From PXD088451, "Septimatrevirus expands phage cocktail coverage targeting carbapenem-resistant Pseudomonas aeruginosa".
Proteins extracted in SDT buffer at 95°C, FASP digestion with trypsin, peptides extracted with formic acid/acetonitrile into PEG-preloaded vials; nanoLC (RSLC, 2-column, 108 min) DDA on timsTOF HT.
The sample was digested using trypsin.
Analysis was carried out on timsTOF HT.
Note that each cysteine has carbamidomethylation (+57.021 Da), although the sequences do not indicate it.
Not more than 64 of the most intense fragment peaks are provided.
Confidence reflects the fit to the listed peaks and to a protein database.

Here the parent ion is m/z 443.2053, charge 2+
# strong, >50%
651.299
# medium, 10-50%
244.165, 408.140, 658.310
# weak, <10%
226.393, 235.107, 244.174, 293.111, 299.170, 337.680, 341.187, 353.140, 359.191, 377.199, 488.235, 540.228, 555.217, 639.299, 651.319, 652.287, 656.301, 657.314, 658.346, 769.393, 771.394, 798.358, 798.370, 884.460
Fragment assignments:
| m/z | ion |
|---|---|
| 244.165 | y2 +PK |
| 359.191 | y3 +D |
| 488.235 | y4 +E |
| 651.299 | y5 +Y |
| 798.370 | y6 +F |
| 235.107 | b2 +SF |
| 341.187 | y3-H2O |
| 293.111 | internal YE |
| 408.140 | internal YED |
Plausible peptides: {"SFYEDPK": "secure"}
Mods: none; Calculated mass: 884.3916 Da; Precursor error: +5.0 ppm; Share of listed intensity explained: 67%; Bond coverage: 5 of 6; Observed mass: 884.396 Da